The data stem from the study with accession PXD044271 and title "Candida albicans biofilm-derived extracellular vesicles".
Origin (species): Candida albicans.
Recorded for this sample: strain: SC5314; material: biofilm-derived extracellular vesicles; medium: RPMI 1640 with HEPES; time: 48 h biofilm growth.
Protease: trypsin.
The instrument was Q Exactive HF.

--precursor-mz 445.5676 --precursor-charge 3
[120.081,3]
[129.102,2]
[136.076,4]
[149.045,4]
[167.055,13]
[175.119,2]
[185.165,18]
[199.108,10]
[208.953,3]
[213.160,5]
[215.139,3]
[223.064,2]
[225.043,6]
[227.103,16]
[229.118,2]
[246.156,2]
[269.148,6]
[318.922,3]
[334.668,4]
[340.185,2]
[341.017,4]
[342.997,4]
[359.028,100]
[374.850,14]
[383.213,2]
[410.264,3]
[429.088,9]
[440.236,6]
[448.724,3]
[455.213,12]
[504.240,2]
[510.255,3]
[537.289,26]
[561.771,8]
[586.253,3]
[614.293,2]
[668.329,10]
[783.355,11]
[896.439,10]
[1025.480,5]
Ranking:
1. VIPEIDMPGHAR [99%]
PTMs: none
Formula: C58H95N17O17S
Monoisotopic mass: 1333.6813 Da
Precursor mass error: -0.2 ppm
Matched intensity: 44%
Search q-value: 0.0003
Order taken from the database: V1-I2
Marked peaks: {"537.289": "y5", "185.165": "a2", "374.850": "y10^3+", "455.213": "int PEID", "783.355": "y7", "896.439": "y8", "668.329": "y6", "561.771": "y10^2+", "269.148": "y5^2+", "440.236": "y4", "1025.480": "y9", "213.160": "b2", "334.668": "y6^2+", "448.724": "y8^2+", "586.253": "int PEIDM", "504.240": "y9-H2O^2+", "175.119": "y1", "246.156": "y2", "383.213": "y3", "340.185": "int IPE"}